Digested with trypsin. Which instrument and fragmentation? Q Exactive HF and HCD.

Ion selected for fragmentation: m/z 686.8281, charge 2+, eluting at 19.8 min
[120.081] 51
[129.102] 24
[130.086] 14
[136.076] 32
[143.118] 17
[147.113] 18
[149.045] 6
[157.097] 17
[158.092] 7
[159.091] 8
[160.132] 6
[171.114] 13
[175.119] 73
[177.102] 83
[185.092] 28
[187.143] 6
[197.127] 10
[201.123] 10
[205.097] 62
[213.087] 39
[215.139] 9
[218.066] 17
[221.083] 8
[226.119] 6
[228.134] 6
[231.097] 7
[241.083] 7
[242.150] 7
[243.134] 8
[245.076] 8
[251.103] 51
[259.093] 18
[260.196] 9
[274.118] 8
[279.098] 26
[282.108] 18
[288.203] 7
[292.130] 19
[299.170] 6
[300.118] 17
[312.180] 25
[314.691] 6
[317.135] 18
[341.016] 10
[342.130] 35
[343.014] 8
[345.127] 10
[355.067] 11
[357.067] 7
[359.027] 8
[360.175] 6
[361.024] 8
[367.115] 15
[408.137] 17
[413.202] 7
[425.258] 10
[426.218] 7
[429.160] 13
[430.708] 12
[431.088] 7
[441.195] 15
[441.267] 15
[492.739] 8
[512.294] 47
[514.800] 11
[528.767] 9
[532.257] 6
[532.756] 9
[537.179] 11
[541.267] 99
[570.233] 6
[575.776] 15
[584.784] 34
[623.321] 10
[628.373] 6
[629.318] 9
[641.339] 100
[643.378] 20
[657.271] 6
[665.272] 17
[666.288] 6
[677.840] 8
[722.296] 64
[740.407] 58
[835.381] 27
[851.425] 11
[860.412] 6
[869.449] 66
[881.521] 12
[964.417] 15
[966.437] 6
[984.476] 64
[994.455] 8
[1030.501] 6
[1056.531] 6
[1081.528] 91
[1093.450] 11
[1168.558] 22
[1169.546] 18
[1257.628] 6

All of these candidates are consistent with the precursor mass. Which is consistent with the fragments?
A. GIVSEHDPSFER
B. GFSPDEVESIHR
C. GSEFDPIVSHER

B, that is, GFSPDEVESIHR. Counting the matched b and y ions gives 4 for A, 15 for B and 2 for C.

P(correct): 99%
What each peak is: imm. F 120.081; internal SP-CO 157.097; y1-NH3 158.092; y1 175.119; a2 177.102; internal SP 185.092; internal SI 201.123; b2 205.097; internal PD 213.087; internal DE 245.076; b3-H2O 274.118; internal SPD-H2O 282.108; b3 292.130; internal SPD 300.118; y2 312.180; internal PDE 342.130; y3 425.258; y7-H2O++ 426.218; internal SPDE 429.160; internal PDEV 441.195; y8++ 492.739; y4 512.294; y9-H2O++ 532.257; y9-NH3++ 532.756; y9++ 541.267; y10-H2O++ 575.776; y10++ 584.784; y5-H2O 623.321; y5 641.339; internal PDEVES 657.271; y6 740.407; y7 869.449; y8 984.476; y9 1081.528; y10 1168.558